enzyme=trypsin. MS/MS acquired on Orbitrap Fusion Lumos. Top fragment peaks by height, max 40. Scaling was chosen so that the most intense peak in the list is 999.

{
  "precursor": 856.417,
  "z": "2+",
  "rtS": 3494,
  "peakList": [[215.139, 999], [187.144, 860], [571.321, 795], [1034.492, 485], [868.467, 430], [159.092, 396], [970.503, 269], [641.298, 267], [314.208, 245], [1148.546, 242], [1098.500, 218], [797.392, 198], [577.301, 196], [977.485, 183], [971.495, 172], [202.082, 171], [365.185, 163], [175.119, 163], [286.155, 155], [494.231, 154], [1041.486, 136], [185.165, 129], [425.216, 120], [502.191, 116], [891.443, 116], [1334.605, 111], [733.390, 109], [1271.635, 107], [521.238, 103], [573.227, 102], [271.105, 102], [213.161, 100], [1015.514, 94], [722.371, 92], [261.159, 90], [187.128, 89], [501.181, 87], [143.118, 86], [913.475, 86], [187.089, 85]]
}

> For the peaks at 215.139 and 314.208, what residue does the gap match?
A gap of 99.069 fits valine (V), residue mass 99.068.

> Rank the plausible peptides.
TIVWNGPM(ox)GVFEMSK
Confidence in the match: secure, 99%
Runners-up: n/a

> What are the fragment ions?
- b_2, 215.139
- a_2, 187.144
- immonium W, 159.092
- y_5, 641.298
- b_3, 314.208
- y_11-CH4SO, 1148.546
- y_10, 1098.500
- y_7, 797.392
- y_9-CH4SO, 977.485
- y_3, 365.185
- internal-VW, 286.155
- y_4, 494.231
- y_9, 1041.486
- internal-IV-CO, 185.165
- y_9²⁺, 521.238
- internal-IV, 213.161